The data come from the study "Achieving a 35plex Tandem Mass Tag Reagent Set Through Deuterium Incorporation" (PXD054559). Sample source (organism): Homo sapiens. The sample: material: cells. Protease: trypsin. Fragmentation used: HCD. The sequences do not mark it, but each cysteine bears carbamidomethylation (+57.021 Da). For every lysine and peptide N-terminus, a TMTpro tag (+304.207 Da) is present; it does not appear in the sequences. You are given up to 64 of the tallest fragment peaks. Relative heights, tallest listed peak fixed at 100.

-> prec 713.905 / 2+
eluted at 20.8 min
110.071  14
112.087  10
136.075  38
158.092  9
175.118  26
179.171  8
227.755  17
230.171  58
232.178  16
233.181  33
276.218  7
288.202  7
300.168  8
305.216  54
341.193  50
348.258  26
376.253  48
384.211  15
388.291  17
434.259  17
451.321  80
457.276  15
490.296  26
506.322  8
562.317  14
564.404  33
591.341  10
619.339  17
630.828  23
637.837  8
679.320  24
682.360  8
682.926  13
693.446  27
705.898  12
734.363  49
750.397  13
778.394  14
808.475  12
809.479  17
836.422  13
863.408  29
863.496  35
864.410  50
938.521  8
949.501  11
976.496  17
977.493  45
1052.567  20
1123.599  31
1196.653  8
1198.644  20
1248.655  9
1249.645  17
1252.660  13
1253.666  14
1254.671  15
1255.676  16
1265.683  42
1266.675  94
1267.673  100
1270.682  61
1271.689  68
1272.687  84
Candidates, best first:
#1 ANEDELK, 0.70
#2 ANEDEIK, 0.25
Precursor neutral mass: 1425.795 Da
Matched peaks (top candidate): 451.321 y1 | 305.216 cleaved tag | 734.363 b4 | 376.253 b1 | 564.404 y2 | 863.408 b5 | 693.446 y3 | 490.296 b2 | 348.258 a1 | 619.339 b3 | 976.496 b6 | 808.475 y4 | 591.341 a3